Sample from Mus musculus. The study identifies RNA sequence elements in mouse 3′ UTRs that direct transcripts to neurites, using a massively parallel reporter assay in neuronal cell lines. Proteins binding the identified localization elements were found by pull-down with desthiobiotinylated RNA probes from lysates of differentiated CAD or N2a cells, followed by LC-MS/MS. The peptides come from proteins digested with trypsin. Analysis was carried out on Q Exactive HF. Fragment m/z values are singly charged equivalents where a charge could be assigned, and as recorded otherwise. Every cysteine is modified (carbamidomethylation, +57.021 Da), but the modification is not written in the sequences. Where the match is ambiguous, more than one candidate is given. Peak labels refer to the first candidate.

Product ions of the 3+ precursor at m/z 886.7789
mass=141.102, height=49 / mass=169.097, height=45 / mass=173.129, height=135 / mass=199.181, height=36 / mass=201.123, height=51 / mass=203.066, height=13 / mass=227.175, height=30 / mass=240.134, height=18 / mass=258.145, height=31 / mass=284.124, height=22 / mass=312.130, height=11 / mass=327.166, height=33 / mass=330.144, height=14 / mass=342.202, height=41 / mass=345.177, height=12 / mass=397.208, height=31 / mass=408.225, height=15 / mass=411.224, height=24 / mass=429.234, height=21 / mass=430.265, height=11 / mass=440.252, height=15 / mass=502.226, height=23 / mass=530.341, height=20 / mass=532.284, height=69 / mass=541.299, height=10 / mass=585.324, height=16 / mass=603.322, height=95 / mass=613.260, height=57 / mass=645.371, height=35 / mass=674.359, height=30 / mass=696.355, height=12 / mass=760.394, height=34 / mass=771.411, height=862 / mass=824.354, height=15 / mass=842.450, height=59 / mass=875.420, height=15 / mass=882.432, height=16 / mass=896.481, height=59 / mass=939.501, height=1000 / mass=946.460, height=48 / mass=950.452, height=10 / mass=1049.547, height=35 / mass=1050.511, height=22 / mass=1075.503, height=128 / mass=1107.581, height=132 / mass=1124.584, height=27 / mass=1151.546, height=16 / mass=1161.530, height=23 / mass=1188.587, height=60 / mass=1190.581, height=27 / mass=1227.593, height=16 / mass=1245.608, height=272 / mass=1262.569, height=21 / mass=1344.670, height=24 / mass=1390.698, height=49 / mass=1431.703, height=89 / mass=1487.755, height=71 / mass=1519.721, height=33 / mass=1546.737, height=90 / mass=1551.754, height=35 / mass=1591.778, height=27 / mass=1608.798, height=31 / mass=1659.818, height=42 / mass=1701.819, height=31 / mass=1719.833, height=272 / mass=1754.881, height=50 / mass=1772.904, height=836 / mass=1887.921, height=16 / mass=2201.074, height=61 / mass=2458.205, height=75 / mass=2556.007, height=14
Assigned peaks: 141.10 [PA-CO internal]; 169.10 [PA internal]; 173.13 [a2+]; 201.12 [b2+]; 240.13 [b3-H2O+]; 258.15 [b3+]; 284.12 [PGE internal]; 327.17 [b4-H2O+]; 330.14 [GSGQ internal]; 345.18 [b4+]; 408.23 [PAPAA internal]; 440.25 [b5-H2O+]; 532.28 [y5+]; 541.30 [b6-H2O+]; 603.32 [y6+]; 674.36 [y7+]; 771.41 [y8+]; 842.45 [y9+]; 896.48 [b9+]; 939.50 [y10+]; 950.45 [y20++]; 1049.55 [y11-H2O+]; 1050.51 [y22++]; 1107.58 [b11+]; 1124.58 [y12+]; 1390.70 [b14+]; 1551.75 [y17+]; 1591.78 [b17+]; 1701.82 [b18-H2O+]; 1719.83 [b18+]; 1887.92 [b20+]; 2201.07 [y23+]; 2458.21 [y26+]
Candidate sequences:
1) SLGSLTSLHPNPGEGSGQPAPAAGTQAR, probability 0.99
Modified residues: none; Theoretical neutral mass: 2657.3158 Da; Precursor mass error: -0.3 ppm; Explained intensity: 59%; Measured neutral mass: 2657.315 Da; Residues whose order the peaks leave open: S1-L2, S7-L8, P10-N11, P12-E14, G15-S16, G24-R28